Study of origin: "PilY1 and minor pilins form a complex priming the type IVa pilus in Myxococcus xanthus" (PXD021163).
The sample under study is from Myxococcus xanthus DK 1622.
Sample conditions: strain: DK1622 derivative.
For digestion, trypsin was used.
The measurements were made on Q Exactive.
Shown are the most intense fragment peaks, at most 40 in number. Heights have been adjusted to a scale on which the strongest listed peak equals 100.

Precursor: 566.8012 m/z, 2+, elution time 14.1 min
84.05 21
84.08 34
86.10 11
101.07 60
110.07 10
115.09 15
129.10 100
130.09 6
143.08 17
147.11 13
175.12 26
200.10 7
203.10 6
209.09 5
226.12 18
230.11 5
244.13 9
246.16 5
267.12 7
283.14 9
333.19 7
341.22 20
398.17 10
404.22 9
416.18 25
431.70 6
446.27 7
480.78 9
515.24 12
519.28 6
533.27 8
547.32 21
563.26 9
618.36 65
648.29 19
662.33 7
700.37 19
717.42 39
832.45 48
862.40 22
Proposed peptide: GDKDVATISAR
Assignment confidence: 0.99
Error: -0.5 ppm | Share of listed intensity explained: 44% | Bonds covered: 9 of 10 | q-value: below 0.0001 | Source protein: Tryptophan synthase beta chain (trpB, Q1CZH3) | Taxon: Myxococcus xanthus | Observed mass: 1131.588 Da | Stretches of unproven order: G1-D2
Marked peaks: 175.12: y1; 246.16: y2; 333.19: y3; 446.27: y4; 547.32: y5; 618.36: y6; 717.42: y7; 832.45: y8; 480.78: y9(2+); 416.18: b4; 515.24: b5; 283.14: b3-H2O; 398.17: b4-H2O; 84.08: imm. K-NH3; 86.10: imm. L/I